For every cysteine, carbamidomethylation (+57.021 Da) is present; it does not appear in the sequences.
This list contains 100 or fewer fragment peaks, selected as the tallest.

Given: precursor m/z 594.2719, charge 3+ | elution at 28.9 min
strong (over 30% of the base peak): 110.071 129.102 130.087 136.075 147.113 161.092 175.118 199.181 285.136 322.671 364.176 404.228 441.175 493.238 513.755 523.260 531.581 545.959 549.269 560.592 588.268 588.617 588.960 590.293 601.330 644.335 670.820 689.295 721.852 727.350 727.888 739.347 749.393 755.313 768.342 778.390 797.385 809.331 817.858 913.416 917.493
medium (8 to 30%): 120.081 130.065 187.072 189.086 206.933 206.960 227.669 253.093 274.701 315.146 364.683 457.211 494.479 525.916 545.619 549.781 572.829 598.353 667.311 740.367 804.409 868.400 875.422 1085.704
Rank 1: TSDHGWALGEHGEWAK
How sure: near certain
Mods: none
Elemental formula: C79H109N23O25
Matched intensity: 51%
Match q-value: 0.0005
From protein: Iduronate 2-sulfatase (IDS, P22304)
Peptide ends: one end was not made by the enzyme
Stretches of unproven order: G5-W6, G9-E10, G12-E13, W14-A15
Fragment matches: 147.113 y1 | 404.228 y3 | 590.293 y5 | 727.350 y6 | 364.176 y6^2+ | 913.416 y8 | 457.211 y8^2+ | 513.755 y9^2+ | 549.269 y10^2+ | 670.820 y12^2+ | 739.347 y13^2+ | 493.238 y13^3+ | 531.581 y14^3+ | 560.592 y15^3+ | 189.086 b2 | 441.175 b4 | 755.313 b7 | 868.400 b8 | 689.295 b13^2+ | 817.858 b15^2+ | 129.102 y1-H2O | 130.087 y1-NH3 | 161.092 a2 | 588.268 precursor-H2O^3+ | 315.146 int. GWA | 110.071 Imm-H

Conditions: The specimen is from Homo sapiens. Conditions of this sample: material: colon biopsy tissue; clinical group: severe ulcerative colitis; treatment: none (no infliximab history). Protease: trypsin. MS instrument: Orbitrap Exploris 480 | fragmentation: HCD.